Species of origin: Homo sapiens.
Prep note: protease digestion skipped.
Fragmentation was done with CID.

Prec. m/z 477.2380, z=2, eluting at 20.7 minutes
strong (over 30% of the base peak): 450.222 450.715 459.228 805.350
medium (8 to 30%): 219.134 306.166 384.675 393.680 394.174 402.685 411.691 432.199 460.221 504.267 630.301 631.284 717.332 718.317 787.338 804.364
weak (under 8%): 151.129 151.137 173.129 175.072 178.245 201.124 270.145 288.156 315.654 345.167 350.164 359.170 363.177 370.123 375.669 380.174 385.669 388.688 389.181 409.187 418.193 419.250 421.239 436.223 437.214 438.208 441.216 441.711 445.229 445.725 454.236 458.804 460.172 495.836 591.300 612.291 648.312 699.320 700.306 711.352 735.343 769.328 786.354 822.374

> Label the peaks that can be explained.
805.350: b8-NH3+
718.317: b7-NH3+
631.284: b6-NH3+
219.134: y2+
402.685: b8-H2O++
804.364: b8-H2O+
504.267: y5+
717.332: b7-H2O+
306.166: y3+
432.199: b4-H2O+
411.691: b8++
630.301: b6-H2O+
591.300: y6+
822.374: b8+
345.167: b3-H2O+
735.343: b7+
315.654: b6-H2O++
288.156: y3-H2O+
201.124: y2-H2O+
648.312: b6+
359.170: b7-H2O++
363.177: b3+

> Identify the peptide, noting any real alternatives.
QPHSPTSSL - 0.99